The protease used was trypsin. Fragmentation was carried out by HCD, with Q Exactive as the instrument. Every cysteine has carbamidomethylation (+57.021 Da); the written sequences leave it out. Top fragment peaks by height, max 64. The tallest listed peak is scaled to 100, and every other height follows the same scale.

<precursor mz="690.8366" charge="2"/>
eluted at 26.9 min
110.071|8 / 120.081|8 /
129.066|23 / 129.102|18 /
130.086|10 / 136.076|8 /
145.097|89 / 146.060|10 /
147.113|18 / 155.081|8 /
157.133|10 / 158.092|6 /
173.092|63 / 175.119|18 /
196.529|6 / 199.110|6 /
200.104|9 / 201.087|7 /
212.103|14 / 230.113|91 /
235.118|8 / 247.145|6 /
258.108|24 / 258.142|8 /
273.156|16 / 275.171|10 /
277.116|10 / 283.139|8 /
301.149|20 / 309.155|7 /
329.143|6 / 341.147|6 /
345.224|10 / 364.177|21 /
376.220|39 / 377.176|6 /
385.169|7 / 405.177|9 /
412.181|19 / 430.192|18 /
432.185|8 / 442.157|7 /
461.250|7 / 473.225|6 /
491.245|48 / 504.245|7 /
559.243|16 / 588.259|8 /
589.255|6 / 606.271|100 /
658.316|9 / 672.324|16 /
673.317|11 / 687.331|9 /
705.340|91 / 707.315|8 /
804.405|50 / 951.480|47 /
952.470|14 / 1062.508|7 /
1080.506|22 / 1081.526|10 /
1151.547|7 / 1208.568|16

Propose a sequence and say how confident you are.
AAGTEFVVN[+0.9840]DTQK 99%

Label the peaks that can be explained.
  606.271 y5
  705.340 y6
  230.113 int. TQ
  804.405 y7
  491.245 y4
  951.480 y8
  376.220 y3
  129.066 int. AG
  1080.506 y9
  301.149 b4
  412.181 b5-18
  129.102 y1-18
  430.192 b5
  147.113 y1
  559.243 b6-18
  273.156 a4
  212.103 int. TQ-18
  277.116 int. EF
  130.086 y1-17
  275.171 y2
  200.104 b3
  687.331 y6-18
  658.316 b7-18
  588.259 y5-18
  120.081 imm(F)
  258.142 y2-17
  283.139 b4-18
  1062.508 y9-18
  247.145 int. FV